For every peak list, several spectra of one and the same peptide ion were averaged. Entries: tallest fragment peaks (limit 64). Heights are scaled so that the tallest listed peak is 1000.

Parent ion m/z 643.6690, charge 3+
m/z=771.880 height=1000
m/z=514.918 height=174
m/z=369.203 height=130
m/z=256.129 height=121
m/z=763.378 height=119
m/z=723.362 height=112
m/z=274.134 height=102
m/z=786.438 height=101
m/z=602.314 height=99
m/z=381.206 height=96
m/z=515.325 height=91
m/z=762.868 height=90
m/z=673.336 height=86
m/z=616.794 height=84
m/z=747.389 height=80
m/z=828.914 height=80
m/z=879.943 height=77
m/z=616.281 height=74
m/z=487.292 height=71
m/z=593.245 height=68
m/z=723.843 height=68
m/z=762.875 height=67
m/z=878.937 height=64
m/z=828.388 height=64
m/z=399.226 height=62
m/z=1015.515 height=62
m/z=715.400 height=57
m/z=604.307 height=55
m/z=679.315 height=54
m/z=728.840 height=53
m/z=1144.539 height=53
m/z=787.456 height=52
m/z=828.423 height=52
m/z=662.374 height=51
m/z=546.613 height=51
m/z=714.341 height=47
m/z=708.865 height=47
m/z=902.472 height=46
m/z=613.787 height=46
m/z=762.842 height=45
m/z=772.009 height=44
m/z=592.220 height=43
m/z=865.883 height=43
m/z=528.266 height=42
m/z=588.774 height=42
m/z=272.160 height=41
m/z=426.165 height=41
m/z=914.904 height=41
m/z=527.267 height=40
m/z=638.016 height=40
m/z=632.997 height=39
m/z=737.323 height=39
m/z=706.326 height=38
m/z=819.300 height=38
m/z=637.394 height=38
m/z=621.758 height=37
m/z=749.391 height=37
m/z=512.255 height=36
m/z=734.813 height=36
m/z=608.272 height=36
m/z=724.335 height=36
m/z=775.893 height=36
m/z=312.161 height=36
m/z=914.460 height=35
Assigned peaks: y2 (272.160), y4 (487.292), y5 (602.314), y6 (715.400), y7 (786.438), y9 (1015.515), y10 (1144.539), y11^2 (616.281), y13^2 (723.362), y14^2 (771.880), y15^2 (828.423), y16^2 (878.937), b3 (274.134), b9 (914.460), y13-H2O^2 (714.341), y14-H2O^2 (762.875), y14-NH3^2 (763.378), b3-H2O (256.129), b4-H2O (369.203), int(PTLSE) (528.266), y15^2+i (828.914)
Suggested sequence: TATLPTLSENDALDSKPR - confident, 99%
Modifications: none; Elemental formula: C81H137N23O31; Order not fixed by the main ion series: T1-A2, T6-L7, N10-D11, S15-K16, P17-R18

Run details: This one is from Zea mays. Fragmentation was done with CID.